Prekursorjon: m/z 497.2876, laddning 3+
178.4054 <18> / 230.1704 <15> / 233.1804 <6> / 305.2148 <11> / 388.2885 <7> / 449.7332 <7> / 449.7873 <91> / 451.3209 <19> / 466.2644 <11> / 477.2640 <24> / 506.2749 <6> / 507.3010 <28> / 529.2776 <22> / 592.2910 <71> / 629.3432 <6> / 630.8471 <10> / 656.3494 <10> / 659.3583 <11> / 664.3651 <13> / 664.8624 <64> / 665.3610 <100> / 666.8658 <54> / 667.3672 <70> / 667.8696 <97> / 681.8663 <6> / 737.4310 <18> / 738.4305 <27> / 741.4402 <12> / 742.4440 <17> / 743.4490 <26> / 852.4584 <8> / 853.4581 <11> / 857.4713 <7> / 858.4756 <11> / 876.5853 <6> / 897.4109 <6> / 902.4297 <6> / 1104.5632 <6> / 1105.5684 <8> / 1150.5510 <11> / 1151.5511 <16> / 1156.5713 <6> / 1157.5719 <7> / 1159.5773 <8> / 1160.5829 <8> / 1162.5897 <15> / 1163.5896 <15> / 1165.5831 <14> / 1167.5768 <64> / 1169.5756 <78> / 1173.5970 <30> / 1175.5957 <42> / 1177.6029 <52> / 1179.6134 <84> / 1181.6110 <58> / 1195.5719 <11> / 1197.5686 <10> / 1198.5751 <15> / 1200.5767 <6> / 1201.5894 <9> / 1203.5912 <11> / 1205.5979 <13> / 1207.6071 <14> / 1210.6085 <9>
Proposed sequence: unknown
Measured neutral mass: 1488.841 Da

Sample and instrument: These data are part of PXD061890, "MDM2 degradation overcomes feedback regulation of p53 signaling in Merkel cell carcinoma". Sample origin: Homo sapiens. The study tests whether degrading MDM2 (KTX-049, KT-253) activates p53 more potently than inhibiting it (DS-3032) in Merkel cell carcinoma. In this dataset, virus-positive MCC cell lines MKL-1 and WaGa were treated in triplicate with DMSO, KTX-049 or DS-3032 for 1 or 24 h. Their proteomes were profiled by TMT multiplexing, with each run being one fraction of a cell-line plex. Proteolysis was carried out with trypsin. The fragmentation method was HCD, and the measurements were made on Orbitrap Fusion Lumos.